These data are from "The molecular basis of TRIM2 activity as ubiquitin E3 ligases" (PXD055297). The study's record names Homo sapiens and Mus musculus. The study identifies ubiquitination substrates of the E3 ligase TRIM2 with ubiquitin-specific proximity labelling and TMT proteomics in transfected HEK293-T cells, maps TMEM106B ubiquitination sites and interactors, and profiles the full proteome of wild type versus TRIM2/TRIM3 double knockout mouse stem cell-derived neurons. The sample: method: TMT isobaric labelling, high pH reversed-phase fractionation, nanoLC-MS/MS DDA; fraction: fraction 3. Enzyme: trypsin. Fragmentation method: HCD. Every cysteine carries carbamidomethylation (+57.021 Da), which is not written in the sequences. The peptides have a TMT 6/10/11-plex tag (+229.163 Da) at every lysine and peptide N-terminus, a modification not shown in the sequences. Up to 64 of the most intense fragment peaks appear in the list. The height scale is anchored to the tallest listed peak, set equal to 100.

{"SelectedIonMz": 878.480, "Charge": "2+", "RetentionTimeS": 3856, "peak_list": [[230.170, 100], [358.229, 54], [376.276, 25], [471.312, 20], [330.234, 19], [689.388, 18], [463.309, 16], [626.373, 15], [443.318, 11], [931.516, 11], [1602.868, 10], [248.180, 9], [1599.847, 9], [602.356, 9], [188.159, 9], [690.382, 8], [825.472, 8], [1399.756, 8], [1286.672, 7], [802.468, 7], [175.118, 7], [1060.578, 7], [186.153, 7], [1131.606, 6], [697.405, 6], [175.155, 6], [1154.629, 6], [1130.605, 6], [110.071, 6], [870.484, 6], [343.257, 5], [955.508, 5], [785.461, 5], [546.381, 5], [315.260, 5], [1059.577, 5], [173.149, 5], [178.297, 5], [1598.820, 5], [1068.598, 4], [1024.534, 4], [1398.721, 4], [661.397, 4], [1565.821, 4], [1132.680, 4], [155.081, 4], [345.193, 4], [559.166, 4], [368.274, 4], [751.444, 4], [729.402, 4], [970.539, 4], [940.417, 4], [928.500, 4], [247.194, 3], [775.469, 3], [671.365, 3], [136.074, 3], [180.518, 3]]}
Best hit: QIMSLEQAYSK
How sure: probable, 90%
PTMs: only the fixed ones
Formula: C72[13C]8H132N16[15N]2O23S
Calculated monoisotopic mass: 1754.9643 Da
Cleavages seen: 10 of 10
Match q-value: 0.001
Organism: Mus musculus
Neutral mass: 1754.945 Da
Order not fixed by the main ion series: none
Annotated peaks: whole tag (230.170); b(1) (358.229); y(1) (376.276); b(2) (471.312); a(1) (330.234); b(4) (689.388); y(2) (463.309); y(3) (626.373); a(2) (443.318); b(6) (931.516); b(3) (602.356); y(5) (825.472); b(5) (802.468); b(8) iso1 (1131.606); y(4) (697.405); y(8) (1154.629); b(8) (1130.605); b(7) (1059.577); immonium Y (136.074)